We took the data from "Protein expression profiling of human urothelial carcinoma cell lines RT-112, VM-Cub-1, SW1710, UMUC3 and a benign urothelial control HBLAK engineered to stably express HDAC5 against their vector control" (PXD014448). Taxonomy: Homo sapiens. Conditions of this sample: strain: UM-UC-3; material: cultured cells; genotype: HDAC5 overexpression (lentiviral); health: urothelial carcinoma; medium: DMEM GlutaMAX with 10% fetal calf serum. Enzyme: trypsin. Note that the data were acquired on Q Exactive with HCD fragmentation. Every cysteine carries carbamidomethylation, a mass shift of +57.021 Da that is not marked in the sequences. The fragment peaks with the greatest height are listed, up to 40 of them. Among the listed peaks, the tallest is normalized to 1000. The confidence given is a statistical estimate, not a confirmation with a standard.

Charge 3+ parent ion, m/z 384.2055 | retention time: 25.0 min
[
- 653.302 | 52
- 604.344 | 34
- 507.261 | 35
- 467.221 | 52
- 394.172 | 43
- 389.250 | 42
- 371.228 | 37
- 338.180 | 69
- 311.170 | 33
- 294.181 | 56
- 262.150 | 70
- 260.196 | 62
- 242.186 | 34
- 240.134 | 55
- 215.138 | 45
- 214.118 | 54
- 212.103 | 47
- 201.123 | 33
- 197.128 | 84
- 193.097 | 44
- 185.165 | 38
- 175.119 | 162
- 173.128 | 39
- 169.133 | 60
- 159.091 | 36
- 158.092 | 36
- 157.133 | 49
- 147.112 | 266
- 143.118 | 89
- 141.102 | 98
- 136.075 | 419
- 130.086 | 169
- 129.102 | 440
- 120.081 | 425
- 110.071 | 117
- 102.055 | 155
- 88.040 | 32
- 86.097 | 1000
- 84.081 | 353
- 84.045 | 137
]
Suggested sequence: KELEEDFIK (0.90)
PTMs: none | Elemental formula: C52H83N11O18 | Matched intensity: 62% | Bonds covered: 3 of 8 | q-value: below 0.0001 | Taxon: Homo sapiens | Order taken from the database: K1-L3, E4-F7
Peak annotations: 84.045: immonium E-H2O, 84.081: immonium K-NH3, 86.097: immonium L/I, 88.040: immonium D, 102.055: immonium E, 120.081: immonium F, 129.102: y1-H2O, 130.086: y1-NH3, 147.112: y1, 240.134: b2-H2O, 242.186: y2-H2O, 260.196: y2, 371.228: b3